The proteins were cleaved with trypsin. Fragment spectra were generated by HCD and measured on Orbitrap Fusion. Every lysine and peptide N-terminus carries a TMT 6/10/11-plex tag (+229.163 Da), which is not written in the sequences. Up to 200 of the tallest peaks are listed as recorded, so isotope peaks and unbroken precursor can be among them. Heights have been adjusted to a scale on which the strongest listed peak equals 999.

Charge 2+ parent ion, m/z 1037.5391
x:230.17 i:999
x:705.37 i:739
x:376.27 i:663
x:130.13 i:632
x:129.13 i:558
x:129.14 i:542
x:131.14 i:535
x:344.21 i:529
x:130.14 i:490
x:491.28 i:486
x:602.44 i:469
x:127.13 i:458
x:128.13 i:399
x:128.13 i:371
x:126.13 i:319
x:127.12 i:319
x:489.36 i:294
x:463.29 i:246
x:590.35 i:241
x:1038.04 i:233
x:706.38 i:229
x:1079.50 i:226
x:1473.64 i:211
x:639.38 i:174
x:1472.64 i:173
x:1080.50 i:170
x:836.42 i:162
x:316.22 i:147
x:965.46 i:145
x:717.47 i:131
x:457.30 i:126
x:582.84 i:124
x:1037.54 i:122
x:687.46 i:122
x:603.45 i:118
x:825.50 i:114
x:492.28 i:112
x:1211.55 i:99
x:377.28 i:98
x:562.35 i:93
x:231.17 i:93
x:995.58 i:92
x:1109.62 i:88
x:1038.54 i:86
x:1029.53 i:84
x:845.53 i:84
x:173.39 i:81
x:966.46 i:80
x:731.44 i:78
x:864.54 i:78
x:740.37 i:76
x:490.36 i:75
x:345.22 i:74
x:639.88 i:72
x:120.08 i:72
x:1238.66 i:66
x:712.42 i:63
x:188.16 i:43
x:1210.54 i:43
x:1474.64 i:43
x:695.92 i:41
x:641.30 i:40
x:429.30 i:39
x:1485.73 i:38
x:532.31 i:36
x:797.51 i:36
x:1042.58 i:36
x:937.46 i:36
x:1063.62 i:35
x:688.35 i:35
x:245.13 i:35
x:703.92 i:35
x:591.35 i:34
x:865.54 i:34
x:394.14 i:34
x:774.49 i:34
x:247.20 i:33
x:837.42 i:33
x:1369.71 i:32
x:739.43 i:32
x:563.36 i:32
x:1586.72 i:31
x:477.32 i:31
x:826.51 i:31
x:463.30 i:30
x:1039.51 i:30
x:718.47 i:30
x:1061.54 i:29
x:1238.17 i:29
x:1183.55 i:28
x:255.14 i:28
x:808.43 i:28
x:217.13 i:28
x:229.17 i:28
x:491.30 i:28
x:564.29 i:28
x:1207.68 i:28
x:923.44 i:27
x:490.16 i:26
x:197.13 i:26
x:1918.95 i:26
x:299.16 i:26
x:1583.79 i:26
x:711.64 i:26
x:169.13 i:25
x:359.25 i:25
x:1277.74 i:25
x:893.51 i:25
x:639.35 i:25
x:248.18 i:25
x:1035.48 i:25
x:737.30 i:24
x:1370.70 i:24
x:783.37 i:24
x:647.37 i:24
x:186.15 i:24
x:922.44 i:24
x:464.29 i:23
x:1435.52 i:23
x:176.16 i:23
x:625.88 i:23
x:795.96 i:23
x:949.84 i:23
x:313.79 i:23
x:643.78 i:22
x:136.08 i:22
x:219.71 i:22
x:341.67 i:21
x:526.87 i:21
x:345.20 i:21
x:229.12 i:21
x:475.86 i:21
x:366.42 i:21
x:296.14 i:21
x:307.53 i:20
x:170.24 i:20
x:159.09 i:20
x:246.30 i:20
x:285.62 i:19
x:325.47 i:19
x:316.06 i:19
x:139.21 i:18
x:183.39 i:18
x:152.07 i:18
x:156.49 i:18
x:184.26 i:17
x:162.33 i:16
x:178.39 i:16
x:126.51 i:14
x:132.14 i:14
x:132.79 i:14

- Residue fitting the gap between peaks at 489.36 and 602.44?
  For a gap of 113.08, the match is leucine or isoleucine (L/I), with residue mass 113.08.

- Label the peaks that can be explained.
  376.27  y1
489.36  y2
602.44  y3
717.47  y4
864.54  y5
995.58  y6
1109.62  y7
1238.66  y8
1369.71  y9
1583.79  y11
344.21  b1
491.28  b2
590.35  b3
705.37  b4
836.42  b5
965.46  b6
1079.50  b7
1210.54  b8
1472.64  b10
359.25  y1-NH3
688.35  b4-NH3
316.22  a1
463.29  a2
562.35  a3
808.43  a5
937.46  a6
1037.54  precursor²⁺
229.12  DL internal
394.14  MFD internal
490.16  DMEN internal
120.08  F immonium
230.17  whole tag
126.13  reporter
127.12  reporter
127.13  reporter
128.13  reporter
128.13  reporter
129.13  reporter
129.14  reporter
130.13  reporter
130.14  reporter
131.14  reporter
132.14  reporter M+1
231.17  whole tag M+1
345.22  b1 M+1
377.28  y1 M+1
464.29  a2 M+1
490.36  y2 M+1
492.28  b2 M+1
563.36  a3 M+1
591.35  b3 M+1
603.45  y3 M+1
706.38  b4 M+1
718.47  y4 M+1
837.42  b5 M+1
865.54  y5 M+1
966.46  b6 M+1
1038.04  precursor²⁺ M+1
1038.54  precursor²⁺ M+2
1080.50  b7 M+1
1370.70  y9 M+1
1473.64  b10 M+1
1474.64  b10 M+2

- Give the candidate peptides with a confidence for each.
  - NFVDMENMFDLLK	99%

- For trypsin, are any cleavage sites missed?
  Zero.

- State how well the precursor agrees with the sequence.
  Calculated m/z 1037.5413 implies an error of -2.1 ppm.

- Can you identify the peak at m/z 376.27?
  Peak m/z 376.27 -> y1: the last residue (K), charge 1+.